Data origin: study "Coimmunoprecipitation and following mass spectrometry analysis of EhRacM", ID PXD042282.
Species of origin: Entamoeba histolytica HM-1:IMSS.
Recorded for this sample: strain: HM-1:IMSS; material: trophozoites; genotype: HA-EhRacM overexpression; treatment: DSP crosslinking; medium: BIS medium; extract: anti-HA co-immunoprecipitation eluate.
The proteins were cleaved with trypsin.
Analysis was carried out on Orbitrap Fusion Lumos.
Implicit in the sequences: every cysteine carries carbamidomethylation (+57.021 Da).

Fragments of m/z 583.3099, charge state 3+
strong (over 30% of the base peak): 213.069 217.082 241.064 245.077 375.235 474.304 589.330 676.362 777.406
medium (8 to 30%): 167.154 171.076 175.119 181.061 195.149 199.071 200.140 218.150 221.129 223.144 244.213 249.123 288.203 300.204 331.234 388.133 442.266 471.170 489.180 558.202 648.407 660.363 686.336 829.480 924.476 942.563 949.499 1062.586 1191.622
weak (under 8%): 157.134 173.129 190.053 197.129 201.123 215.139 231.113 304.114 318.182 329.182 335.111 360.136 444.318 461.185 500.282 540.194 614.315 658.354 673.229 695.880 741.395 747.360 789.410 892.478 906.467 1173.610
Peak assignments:
  200.140 y2-18
  201.123 y2-17
  217.082 a2
  218.150 y2
  245.077 b2
  318.182 int(GFL)
  329.182 int(AKE)
  331.234 y3
  442.266 int(EIAK)
  444.318 y4
  648.407 y6
  660.363 y12^2+
  686.336 b6
  695.880 y13^2+
  892.478 y8
  949.499 y9
  1062.586 y10
  1173.610 y11-18
  1191.622 y11
Suggested sequence: DEIAKEIGDEGFLIAK (confident)
Modified residues: none
Matched intensity: 27%
Backbone bonds with an ion: 11 of 15
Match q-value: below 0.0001
Neutral mass: 1746.908 Da